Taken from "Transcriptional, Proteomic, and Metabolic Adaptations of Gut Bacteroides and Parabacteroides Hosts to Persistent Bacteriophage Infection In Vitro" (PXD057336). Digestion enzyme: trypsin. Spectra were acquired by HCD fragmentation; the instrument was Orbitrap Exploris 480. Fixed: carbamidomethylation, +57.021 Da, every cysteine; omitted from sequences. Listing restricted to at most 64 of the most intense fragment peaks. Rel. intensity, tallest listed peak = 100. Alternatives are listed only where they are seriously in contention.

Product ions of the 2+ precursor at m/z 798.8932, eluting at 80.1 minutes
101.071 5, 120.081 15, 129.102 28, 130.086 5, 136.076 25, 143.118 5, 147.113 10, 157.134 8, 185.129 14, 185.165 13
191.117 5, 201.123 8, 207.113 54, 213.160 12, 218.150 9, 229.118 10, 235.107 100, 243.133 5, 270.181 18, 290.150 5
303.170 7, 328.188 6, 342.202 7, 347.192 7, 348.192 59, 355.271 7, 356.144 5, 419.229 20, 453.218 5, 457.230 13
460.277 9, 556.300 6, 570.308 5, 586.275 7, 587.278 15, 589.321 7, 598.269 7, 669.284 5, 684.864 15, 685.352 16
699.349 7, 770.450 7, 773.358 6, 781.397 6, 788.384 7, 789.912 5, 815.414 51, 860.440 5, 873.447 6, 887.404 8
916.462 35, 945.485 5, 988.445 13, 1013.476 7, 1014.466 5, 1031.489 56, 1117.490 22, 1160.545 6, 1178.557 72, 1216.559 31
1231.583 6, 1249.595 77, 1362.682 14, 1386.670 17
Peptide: AYIAFDTPEELEAK (prob. 0.99)
PTMs: none | Theoretical neutral mass: 1595.7719 Da | Matched intensity: 69% | Protein: Glutamate--tRNA ligase (gltX, A0AB37MHU7) | Protein positions: 106-119 | Neutral mass: 1595.772 Da | Order taken from the database: A1-Y2, P8-E9
Fragment ions: Imm-F at 120.08; y1-H2O at 129.10; y1-NH3 at 130.09; Imm-Y at 136.08; y1 at 147.11; int IA-CO at 157.13; int IA at 185.13; y2-NH3 at 201.12; a2 at 207.11; y2 at 218.15; b2 at 235.11; int EL at 243.13; y3 at 347.19; b3 at 348.19; int PEE at 356.14; b4 at 419.23; y4 at 460.28; y5 at 589.32; int PEELE at 598.27; y7 at 815.41; y8 at 916.46; y9-H2O at 1013.48; y9-NH3 at 1014.47; y9 at 1031.49; y10-H2O at 1160.55; y10 at 1178.56; y11-H2O at 1231.58; y11 at 1249.60; y12 at 1362.68